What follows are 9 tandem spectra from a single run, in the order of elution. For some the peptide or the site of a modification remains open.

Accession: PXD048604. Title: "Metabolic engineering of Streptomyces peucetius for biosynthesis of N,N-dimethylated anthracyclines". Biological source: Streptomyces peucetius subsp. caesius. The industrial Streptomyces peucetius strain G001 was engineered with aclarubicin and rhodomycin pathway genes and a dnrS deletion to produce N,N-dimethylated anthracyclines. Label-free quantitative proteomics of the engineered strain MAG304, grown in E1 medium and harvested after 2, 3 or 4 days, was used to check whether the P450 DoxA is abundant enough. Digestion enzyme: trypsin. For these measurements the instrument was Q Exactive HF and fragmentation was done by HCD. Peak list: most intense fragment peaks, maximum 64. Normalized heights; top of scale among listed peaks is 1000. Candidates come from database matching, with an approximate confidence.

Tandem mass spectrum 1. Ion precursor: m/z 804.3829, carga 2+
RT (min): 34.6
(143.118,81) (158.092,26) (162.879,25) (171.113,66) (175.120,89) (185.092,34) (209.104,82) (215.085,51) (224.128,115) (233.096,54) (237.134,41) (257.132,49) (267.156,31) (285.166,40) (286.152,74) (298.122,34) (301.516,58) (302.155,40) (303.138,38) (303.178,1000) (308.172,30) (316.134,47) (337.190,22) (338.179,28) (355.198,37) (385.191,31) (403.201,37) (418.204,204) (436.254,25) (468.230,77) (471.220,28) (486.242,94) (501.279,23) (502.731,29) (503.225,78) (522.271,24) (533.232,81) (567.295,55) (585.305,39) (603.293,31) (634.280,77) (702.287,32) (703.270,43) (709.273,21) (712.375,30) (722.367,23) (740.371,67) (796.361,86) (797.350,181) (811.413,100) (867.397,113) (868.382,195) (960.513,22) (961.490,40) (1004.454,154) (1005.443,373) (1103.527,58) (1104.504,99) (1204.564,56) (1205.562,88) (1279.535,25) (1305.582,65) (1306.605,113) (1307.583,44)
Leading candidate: GLMTTVHAYTN(deam)DQR
How sure: very high
Annotated peaks:
(143.118,81)[a2] (158.092,26)[y1-NH3] (162.879,25)[?] (171.113,66)[b2] (175.120,89)[y1] (185.092,34)[?] (209.104,82)[internal HA] (215.085,51)[internal MT-H2O] (224.128,115)[?] (233.096,54)[internal MT] (237.134,41)[internal VH] (257.132,49)[?] (267.156,31)[?] (285.166,40)[y2-H2O] (286.152,74)[y2-NH3] (298.122,34)[?] (301.516,58)[?] (302.155,40)[b3] (303.138,38)[?] (303.178,1000)[y2] (308.172,30)[internal VHA] (316.134,47)[?] (337.190,22)[?] (338.179,28)[?] (355.198,37)[?] (385.191,31)[b4-H2O] (403.201,37)[b4] (418.204,204)[y3] (436.254,25)[?] (468.230,77)[?] (471.220,28)[?] (486.242,94)[b5-H2O] (501.279,23)[?] (502.731,29)[?] (503.225,78)[y8(2+)] (522.271,24)[?] (533.232,81)[y4] (567.295,55)[?] (585.305,39)[b6-H2O] (603.293,31)[?] (634.280,77)[y5] (702.287,32)[?] (703.270,43)[?] (709.273,21)[?] (712.375,30)[?] (722.367,23)[b7-H2O] (740.371,67)[b7] (796.361,86)[?] (797.350,181)[y6] (811.413,100)[b8] (867.397,113)[?] (868.382,195)[y7] (960.513,22)[?] (961.490,40)[?] (1004.454,154)[?] (1005.443,373)[y8] (1103.527,58)[?] (1104.504,99)[y9] (1204.564,56)[?] (1205.562,88)[y10] (1279.535,25)[?] (1305.582,65)[b12] (1306.605,113)[y11] (1307.583,44)[?]

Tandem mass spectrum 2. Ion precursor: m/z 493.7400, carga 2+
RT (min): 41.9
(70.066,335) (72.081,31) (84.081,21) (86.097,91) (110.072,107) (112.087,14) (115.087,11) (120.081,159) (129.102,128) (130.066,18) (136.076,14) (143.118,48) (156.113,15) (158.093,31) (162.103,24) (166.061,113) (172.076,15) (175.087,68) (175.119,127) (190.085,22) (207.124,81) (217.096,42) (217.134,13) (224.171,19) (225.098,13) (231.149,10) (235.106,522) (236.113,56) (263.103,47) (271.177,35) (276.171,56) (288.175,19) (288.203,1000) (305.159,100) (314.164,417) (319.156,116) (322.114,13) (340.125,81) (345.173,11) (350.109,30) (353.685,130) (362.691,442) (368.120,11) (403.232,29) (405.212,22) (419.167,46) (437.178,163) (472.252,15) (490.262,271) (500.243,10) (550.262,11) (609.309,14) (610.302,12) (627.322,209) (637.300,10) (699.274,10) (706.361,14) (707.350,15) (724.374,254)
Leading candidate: DFPHSDLR
How sure: very high
Annotated peaks:
(70.066,335)[immonium P] (72.081,31)[?] (84.081,21)[?] (86.097,91)[immonium L/I] (110.072,107)[immonium H] (112.087,14)[immonium R-NH3] (115.087,11)[?] (120.081,159)[immonium F] (129.102,128)[?] (130.066,18)[?] (136.076,14)[?] (143.118,48)[?] (156.113,15)[?] (158.093,31)[y1-NH3] (162.103,24)[?] (166.061,113)[?] (172.076,15)[?] (175.087,68)[?] (175.119,127)[y1] (190.085,22)[?] (207.124,81)[?] (217.096,42)[?] (217.134,13)[?] (224.171,19)[?] (225.098,13)[internal HS] (231.149,10)[?] (235.106,522)[a2] (236.113,56)[?] (263.103,47)[b2] (271.177,35)[y2-NH3] (276.171,56)[?] (288.175,19)[?] (288.203,1000)[y2] (305.159,100)[y5-H2O(2+)] (314.164,417)[y5(2+)] (319.156,116)[?] (322.114,13)[internal HSD-H2O] (340.125,81)[internal HSD] (345.173,11)[?] (350.109,30)[?] (353.685,130)[y6-H2O(2+)] (362.691,442)[y6(2+)] (368.120,11)[?] (403.232,29)[y3] (405.212,22)[?] (419.167,46)[?] (437.178,163)[internal PHSD] (472.252,15)[y4-H2O] (490.262,271)[y4] (500.243,10)[?] (550.262,11)[internal PHSDL] (609.309,14)[y5-H2O] (610.302,12)[?] (627.322,209)[y5] (637.300,10)[?] (699.274,10)[b6] (706.361,14)[y6-H2O] (707.350,15)[y6-NH3] (724.374,254)[y6]

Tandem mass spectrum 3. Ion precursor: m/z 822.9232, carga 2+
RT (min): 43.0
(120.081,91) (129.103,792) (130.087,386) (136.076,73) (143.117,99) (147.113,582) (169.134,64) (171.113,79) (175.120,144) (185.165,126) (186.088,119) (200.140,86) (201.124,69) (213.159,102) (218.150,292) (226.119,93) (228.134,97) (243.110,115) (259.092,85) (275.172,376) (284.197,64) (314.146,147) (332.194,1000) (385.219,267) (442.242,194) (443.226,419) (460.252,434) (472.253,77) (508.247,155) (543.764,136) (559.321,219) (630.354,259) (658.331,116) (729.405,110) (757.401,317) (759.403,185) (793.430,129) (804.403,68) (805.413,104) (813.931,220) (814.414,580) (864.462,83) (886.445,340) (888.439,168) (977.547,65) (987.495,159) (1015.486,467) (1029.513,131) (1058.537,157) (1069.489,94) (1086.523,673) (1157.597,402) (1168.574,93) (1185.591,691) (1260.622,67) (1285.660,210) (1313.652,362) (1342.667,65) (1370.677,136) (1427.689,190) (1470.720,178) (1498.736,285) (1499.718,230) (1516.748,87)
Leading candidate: none found

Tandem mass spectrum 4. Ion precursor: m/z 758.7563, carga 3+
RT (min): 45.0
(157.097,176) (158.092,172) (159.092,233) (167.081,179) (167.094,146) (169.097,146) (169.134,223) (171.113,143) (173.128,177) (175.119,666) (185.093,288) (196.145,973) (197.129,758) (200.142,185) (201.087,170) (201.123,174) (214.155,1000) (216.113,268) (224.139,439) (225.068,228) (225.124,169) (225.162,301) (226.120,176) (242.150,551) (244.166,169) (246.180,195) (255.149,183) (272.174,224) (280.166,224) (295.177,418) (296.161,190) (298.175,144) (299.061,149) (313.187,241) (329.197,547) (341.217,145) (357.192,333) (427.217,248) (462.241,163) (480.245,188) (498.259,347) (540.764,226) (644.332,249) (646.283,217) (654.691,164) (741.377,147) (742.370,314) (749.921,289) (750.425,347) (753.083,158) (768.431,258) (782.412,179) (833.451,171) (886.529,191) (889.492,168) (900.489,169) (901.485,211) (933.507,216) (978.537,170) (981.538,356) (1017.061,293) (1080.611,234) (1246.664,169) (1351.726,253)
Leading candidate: QIAPSLEAIAAEH(cam)GDKIQVVK
How sure: low
Close rivals: QIAPSLEAIAAEHGDK(cam)IQVVK, very low
The fragments leave the site open.
Annotated peaks, assuming the first:
(157.097,176)[?] (158.092,172)[?] (159.092,233)[?] (167.081,179)[?] (167.094,146)[?] (169.097,146)[?] (169.134,223)[?] (171.113,143)[?] (173.128,177)[y3(2+)] (175.119,666)[?] (185.093,288)[?] (196.145,973)[?] (197.129,758)[?] (200.142,185)[?] (201.087,170)[?] (201.123,174)[?] (214.155,1000)[a2] (216.113,268)[?] (224.139,439)[b2-H2O] (225.068,228)[?] (225.124,169)[b2-NH3] (225.162,301)[?] (226.120,176)[?] (242.150,551)[b2] (244.166,169)[?] (246.180,195)[y2] (255.149,183)[?] (272.174,224)[?] (280.166,224)[internal PSL-H2O] (295.177,418)[b3-H2O] (296.161,190)[b3-NH3] (298.175,144)[internal PSL] (299.061,149)[?] (313.187,241)[b3] (329.197,547)[?] (341.217,145)[internal IQV] (357.192,333)[?] (427.217,248)[internal PSLE] (462.241,163)[?] (480.245,188)[b5-NH3] (498.259,347)[internal PSLEA] (540.764,226)[?] (644.332,249)[?] (646.283,217)[?] (654.691,164)[y18(3+)] (741.377,147)[?] (742.370,314)[?] (749.921,289)[?] (750.425,347)[?] (753.083,158)[precursor-NH3(3+)] (768.431,258)[y14(2+)] (782.412,179)[?] (833.451,171)[?] (886.529,191)[y8] (889.492,168)[y16(2+)] (900.489,169)[?] (901.485,211)[b17(2+)] (933.507,216)[?] (978.537,170)[?] (981.538,356)[y18(2+)] (1017.061,293)[y19(2+)] (1080.611,234)[y9] (1246.664,169)[?] (1351.726,253)[y12]

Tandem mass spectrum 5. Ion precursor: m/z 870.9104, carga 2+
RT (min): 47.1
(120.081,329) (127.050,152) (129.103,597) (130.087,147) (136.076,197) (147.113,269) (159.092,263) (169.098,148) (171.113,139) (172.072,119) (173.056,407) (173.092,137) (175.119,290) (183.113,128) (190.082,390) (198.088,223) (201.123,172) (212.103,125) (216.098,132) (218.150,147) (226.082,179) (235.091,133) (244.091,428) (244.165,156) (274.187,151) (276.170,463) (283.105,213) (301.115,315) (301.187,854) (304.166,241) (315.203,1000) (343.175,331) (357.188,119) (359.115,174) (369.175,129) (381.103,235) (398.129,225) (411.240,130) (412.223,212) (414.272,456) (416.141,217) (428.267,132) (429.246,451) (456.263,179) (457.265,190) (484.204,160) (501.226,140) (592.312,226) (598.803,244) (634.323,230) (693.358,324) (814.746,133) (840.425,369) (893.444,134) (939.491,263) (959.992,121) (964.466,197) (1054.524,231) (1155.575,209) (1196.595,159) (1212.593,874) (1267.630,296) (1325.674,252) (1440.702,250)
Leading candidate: GN(deam)QDLGTDVFTYNPAK
How sure: high
Close rivals: GNQ(deam)DLGTDVFTYNPAK, very low
The fragments leave the site open.
Annotated peaks, assuming the first:
(120.081,329)[immonium F] (127.050,152)[?] (129.103,597)[y1-H2O] (130.087,147)[y1-NH3] (136.076,197)[immonium Y] (147.113,269)[y1] (159.092,263)[?] (169.098,148)[internal PA] (171.113,139)[internal LG] (172.072,119)[?] (173.056,407)[b2] (173.092,137)[?] (175.119,290)[?] (183.113,128)[?] (190.082,390)[?] (198.088,223)[?] (201.123,172)[y2-NH3] (212.103,125)[internal NP] (216.098,132)[internal N(deam)Q-CO] (218.150,147)[y2] (226.082,179)[?] (235.091,133)[?] (244.091,428)[internal N(deam)Q] (244.165,156)[?] (274.187,151)[?] (276.170,463)[?] (283.105,213)[b3-H2O] (301.115,315)[b3] (301.187,854)[?] (304.166,241)[?] (315.203,1000)[y3] (343.175,331)[?] (357.188,119)[?] (359.115,174)[?] (369.175,129)[?] (381.103,235)[?] (398.129,225)[b4-H2O] (411.240,130)[?] (412.223,212)[y4-NH3] (414.272,456)[?] (416.141,217)[b4] (428.267,132)[?] (429.246,451)[y4] (456.263,179)[?] (457.265,190)[?] (484.204,160)[?] (501.226,140)[?] (592.312,226)[y5] (598.803,244)[?] (634.323,230)[?] (693.358,324)[y6] (814.746,133)[?] (840.425,369)[y7] (893.444,134)[?] (939.491,263)[y8] (959.992,121)[?] (964.466,197)[?] (1054.524,231)[y9] (1155.575,209)[y10] (1196.595,159)[?] (1212.593,874)[y11] (1267.630,296)[?] (1325.674,252)[y12] (1440.702,250)[y13]

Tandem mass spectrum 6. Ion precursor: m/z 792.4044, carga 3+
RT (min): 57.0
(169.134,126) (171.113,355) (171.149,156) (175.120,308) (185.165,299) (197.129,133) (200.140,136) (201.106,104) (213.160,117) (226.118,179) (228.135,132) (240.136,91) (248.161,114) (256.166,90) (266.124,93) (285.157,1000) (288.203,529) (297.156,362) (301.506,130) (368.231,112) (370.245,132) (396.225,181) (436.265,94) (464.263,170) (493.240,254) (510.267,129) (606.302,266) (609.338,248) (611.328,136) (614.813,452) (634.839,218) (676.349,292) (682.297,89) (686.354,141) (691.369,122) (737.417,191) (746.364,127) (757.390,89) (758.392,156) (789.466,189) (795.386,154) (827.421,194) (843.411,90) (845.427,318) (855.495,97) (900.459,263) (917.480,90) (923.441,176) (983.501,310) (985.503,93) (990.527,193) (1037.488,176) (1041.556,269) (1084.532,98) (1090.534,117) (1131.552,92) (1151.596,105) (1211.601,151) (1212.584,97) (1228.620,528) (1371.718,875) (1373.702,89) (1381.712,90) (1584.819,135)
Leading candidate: C(cam)RYTTIQNWSNNVYNLVTK at M+1
How sure: moderate
Annotated peaks:
(169.134,126)[?] (171.113,355)[?] (171.149,156)[?] (175.120,308)[?] (185.165,299)[?] (197.129,133)[?] (200.140,136)[?] (201.106,104)[?] (213.160,117)[?] (226.118,179)[?] (228.135,132)[?] (240.136,91)[?] (248.161,114)[y2] (256.166,90)[?] (266.124,93)[?] (285.157,1000)[?] (288.203,529)[?] (297.156,362)[?] (301.506,130)[?] (368.231,112)[?] (370.245,132)[?] (396.225,181)[?] (436.265,94)[?] (464.263,170)[?] (493.240,254)[?] (510.267,129)[?] (606.302,266)[?] (609.338,248)[?] (611.328,136)[?] (614.813,452)[?] (634.839,218)[?] (676.349,292)[?] (682.297,89)[b5] (686.354,141)[?] (691.369,122)[?] (737.417,191)[y6] (746.364,127)[?] (757.390,89)[?] (758.392,156)[?] (789.466,189)[?] (795.386,154)[b6] (827.421,194)[?] (843.411,90)[?] (845.427,318)[?] (855.495,97)[?] (900.459,263)[?] (917.480,90)[?] (923.441,176)[b7] (983.501,310)[?] (985.503,93)[?] (990.527,193)[?] (1037.488,176)[b8] (1041.556,269)[?] (1084.532,98)[?] (1090.534,117)[?] (1131.552,92)[?] (1151.596,105)[y10] (1211.601,151)[?] (1212.584,97)[?] (1228.620,528)[?] (1371.718,875)[?] (1373.702,89)[?] (1381.712,90)[?] (1584.819,135)[?]

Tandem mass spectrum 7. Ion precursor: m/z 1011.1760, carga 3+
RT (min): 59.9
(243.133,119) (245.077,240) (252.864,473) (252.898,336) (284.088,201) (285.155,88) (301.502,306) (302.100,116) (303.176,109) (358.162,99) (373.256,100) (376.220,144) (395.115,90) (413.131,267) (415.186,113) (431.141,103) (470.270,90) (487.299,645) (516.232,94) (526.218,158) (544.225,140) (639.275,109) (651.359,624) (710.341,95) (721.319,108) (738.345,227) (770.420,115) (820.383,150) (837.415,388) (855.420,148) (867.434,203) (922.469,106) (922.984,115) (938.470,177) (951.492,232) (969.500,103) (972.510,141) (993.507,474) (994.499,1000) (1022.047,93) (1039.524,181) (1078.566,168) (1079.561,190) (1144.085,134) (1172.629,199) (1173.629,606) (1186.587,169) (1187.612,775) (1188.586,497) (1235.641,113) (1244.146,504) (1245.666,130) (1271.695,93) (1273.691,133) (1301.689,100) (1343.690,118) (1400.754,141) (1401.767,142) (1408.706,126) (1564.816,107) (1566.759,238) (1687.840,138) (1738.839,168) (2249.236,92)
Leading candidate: EGDELLSMNVVRPGTFVFTATDGGYAKR at M+1
How sure: high
Annotated peaks:
(243.133,119)[?] (245.077,240)[?] (252.864,473)[?] (252.898,336)[?] (284.088,201)[b3-H2O] (285.155,88)[?] (301.502,306)[?] (302.100,116)[b3] (303.176,109)[?] (358.162,99)[internal DEL] (373.256,100)[?] (376.220,144)[?] (395.115,90)[?] (413.131,267)[b4-H2O] (415.186,113)[internal GDEL] (431.141,103)[b4] (470.270,90)[?] (487.299,645)[?] (516.232,94)[a5] (526.218,158)[b5-H2O] (544.225,140)[b5] (639.275,109)[?] (651.359,624)[y6] (710.341,95)[?] (721.319,108)[?] (738.345,227)[?] (770.420,115)[?] (820.383,150)[?] (837.415,388)[?] (855.420,148)[?] (867.434,203)[y8] (922.469,106)[y17(2+)] (922.984,115)[?] (938.470,177)[y9] (951.492,232)[?] (969.500,103)[?] (972.510,141)[?] (993.507,474)[?] (994.499,1000)[?] (1022.047,93)[?] (1039.524,181)[y10] (1078.566,168)[y20(2+)] (1079.561,190)[?] (1144.085,134)[y21(2+)] (1172.629,199)[?] (1173.629,606)[?] (1186.587,169)[y11] (1187.612,775)[y22(2+)] (1188.586,497)[?] (1235.641,113)[y23-NH3(2+)] (1244.146,504)[y23(2+)] (1245.666,130)[?] (1271.695,93)[?] (1273.691,133)[?] (1301.689,100)[?] (1343.690,118)[?] (1400.754,141)[?] (1401.767,142)[?] (1408.706,126)[?] (1564.816,107)[?] (1566.759,238)[?] (1687.840,138)[y16] (1738.839,168)[?] (2249.236,92)[?]

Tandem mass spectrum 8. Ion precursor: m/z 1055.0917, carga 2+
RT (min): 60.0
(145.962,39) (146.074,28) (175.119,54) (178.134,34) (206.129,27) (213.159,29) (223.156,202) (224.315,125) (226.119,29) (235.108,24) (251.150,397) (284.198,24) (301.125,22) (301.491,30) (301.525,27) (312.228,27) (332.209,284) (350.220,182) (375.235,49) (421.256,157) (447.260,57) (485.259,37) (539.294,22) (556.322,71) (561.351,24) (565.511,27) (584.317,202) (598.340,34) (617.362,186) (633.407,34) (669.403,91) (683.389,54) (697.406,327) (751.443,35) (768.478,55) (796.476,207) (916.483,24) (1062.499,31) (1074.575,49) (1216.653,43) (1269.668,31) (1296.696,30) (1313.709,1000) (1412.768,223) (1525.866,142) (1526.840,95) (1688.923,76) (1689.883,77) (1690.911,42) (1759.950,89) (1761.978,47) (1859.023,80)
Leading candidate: HLVAYLVPAAGTALDVE(me)TVR
How sure: high
Annotated peaks:
(145.962,39)[?] (146.074,28)[?] (175.119,54)[y1] (178.134,34)[?] (206.129,27)[?] (213.159,29)[internal LV] (223.156,202)[a2] (224.315,125)[?] (226.119,29)[?] (235.108,24)[internal AY] (251.150,397)[b2] (284.198,24)[internal LVA] (301.125,22)[?] (301.491,30)[?] (301.525,27)[?] (312.228,27)[?] (332.209,284)[b3-H2O] (350.220,182)[b3] (375.235,49)[y3] (421.256,157)[b4] (447.260,57)[internal LVAY] (485.259,37)[?] (539.294,22)[?] (556.322,71)[a5] (561.351,24)[?] (565.511,27)[?] (584.317,202)[b5] (598.340,34)[?] (617.362,186)[y5] (633.407,34)[?] (669.403,91)[a6] (683.389,54)[?] (697.406,327)[b6] (751.443,35)[?] (768.478,55)[a7] (796.476,207)[b7] (916.483,24)[?] (1062.499,31)[?] (1074.575,49)[y10] (1216.653,43)[y12] (1269.668,31)[?] (1296.696,30)[y13-NH3] (1313.709,1000)[y13] (1412.768,223)[y14] (1525.866,142)[y15] (1526.840,95)[?] (1688.923,76)[y16] (1689.883,77)[?] (1690.911,42)[?] (1759.950,89)[y17] (1761.978,47)[?] (1859.023,80)[y18]

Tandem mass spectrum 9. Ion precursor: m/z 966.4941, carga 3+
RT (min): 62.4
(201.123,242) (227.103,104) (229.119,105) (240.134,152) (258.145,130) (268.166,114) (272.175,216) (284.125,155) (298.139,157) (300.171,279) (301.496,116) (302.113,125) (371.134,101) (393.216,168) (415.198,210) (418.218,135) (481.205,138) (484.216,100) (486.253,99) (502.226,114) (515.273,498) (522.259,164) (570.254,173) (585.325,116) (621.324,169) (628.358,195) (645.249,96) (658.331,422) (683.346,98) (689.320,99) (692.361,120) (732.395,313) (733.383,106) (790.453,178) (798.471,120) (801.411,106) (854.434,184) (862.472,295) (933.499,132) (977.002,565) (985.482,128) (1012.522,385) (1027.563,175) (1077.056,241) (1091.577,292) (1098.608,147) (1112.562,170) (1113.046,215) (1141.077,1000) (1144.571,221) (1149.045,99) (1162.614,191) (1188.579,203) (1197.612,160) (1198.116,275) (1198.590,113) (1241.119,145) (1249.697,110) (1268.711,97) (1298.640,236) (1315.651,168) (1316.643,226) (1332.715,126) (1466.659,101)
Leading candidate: DIEKVFPADEYSAVGIAGTAGLAVEM(ox)VK at M+1
How sure: very high
Annotated peaks:
(201.123,242)[a2] (227.103,104)[?] (229.119,105)[b2] (240.134,152)[internal SAV-H2O] (258.145,130)[internal SAV] (268.166,114)[?] (272.175,216)[?] (284.125,155)[internal PAD] (298.139,157)[?] (300.171,279)[?] (301.496,116)[?] (302.113,125)[?] (371.134,101)[?] (393.216,168)[y3] (415.198,210)[?] (418.218,135)[?] (481.205,138)[?] (484.216,100)[?] (486.253,99)[b4] (502.226,114)[?] (515.273,498)[?] (522.259,164)[y4] (570.254,173)[?] (585.325,116)[b5] (621.324,169)[y5] (628.358,195)[?] (645.249,96)[?] (658.331,422)[?] (683.346,98)[?] (689.320,99)[b12-NH3(2+)] (692.361,120)[y6] (732.395,313)[b6] (733.383,106)[?] (790.453,178)[?] (798.471,120)[y8-CH4SO] (801.411,106)[?] (854.434,184)[?] (862.472,295)[y8] (933.499,132)[y9] (977.002,565)[?] (985.482,128)[?] (1012.522,385)[?] (1027.563,175)[?] (1077.056,241)[?] (1091.577,292)[y11] (1098.608,147)[y12-CH4SO] (1112.562,170)[?] (1113.046,215)[?] (1141.077,1000)[?] (1144.571,221)[b10] (1149.045,99)[?] (1162.614,191)[y12] (1188.579,203)[?] (1197.612,160)[y24-NH3(2+)] (1198.116,275)[y24-NH3(2+) isotope] (1198.590,113)[?] (1241.119,145)[?] (1249.697,110)[?] (1268.711,97)[?] (1298.640,236)[?] (1315.651,168)[?] (1316.643,226)[?] (1332.715,126)[y14] (1466.659,101)[?]